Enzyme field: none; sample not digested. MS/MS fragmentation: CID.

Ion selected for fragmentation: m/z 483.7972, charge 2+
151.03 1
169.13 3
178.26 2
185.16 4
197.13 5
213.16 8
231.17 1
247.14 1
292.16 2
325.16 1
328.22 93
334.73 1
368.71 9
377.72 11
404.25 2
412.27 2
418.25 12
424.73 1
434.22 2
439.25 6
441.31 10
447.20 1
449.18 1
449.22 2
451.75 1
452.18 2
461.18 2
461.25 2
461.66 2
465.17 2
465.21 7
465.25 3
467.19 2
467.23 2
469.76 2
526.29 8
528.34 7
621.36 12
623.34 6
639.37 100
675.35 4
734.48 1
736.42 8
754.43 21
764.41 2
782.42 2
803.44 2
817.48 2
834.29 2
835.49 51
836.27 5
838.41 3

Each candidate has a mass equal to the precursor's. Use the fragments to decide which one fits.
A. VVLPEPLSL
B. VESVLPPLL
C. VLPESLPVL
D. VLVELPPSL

Chosen: C (VLPESLPVL). Compare the matched b and y ions: 1 for A, 1 for B, 11 for C and 3 for D.

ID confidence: confident, 99%
Assigned peaks:
m/z 231.17: y2
m/z 328.22: y3
m/z 441.31: y4
m/z 528.34: y5
m/z 754.43: y7
m/z 213.16: b2
m/z 439.25: b4
m/z 526.29: b5
m/z 639.37: b6
m/z 736.42: b7
m/z 835.49: b8
m/z 621.36: b6-H2O
m/z 817.48: b8-H2O
m/z 185.16: a2
m/z 169.13: internal PV-CO
m/z 197.13: internal PV
m/z 623.34: internal PESLPV